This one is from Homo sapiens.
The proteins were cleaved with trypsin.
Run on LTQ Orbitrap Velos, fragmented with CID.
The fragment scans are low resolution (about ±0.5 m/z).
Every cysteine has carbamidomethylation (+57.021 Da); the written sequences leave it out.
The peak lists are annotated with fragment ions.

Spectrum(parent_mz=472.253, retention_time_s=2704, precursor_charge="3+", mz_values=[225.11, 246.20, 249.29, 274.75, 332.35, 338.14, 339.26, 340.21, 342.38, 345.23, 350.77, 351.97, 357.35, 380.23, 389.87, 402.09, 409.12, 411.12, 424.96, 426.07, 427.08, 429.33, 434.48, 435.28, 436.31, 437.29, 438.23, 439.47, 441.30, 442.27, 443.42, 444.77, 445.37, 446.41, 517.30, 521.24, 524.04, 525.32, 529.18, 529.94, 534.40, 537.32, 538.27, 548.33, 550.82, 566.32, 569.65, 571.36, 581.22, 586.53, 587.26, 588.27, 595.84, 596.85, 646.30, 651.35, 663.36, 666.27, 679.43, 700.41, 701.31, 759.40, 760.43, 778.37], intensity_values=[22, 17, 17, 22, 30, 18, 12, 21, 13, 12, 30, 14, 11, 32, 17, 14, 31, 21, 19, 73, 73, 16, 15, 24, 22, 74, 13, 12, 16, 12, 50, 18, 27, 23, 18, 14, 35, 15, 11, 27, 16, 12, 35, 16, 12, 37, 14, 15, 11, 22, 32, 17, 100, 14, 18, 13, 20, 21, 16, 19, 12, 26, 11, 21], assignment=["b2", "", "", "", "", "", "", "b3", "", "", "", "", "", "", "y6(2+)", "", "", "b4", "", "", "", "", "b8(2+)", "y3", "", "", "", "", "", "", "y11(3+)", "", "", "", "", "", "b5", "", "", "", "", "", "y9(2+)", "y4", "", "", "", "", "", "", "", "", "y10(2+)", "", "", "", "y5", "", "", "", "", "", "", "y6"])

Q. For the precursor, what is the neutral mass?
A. 1413.737 Da, obtained as 3 × (m/z − 1.00728).

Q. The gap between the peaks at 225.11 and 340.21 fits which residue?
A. The gap comes to 115.10. The residue that fits is aspartate (D), residue mass 115.03.

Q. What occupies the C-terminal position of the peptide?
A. K, lysine.

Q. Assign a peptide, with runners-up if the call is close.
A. SHDAIIDDLNR(+10)K(+8) (0.99)

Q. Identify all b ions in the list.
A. b2, b3, b4, b5 and b8.

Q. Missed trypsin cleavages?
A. Zero.

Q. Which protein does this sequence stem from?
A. Uveal autoantigen with coiled-coil domains and ankyrin repeats (UACA, Q9BZF9), residues 756 to 767.

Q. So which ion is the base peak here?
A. Ion y10(2+) is the peak at m/z 595.84: the last 10 residues (DAIIDDLNRK), charge 2+.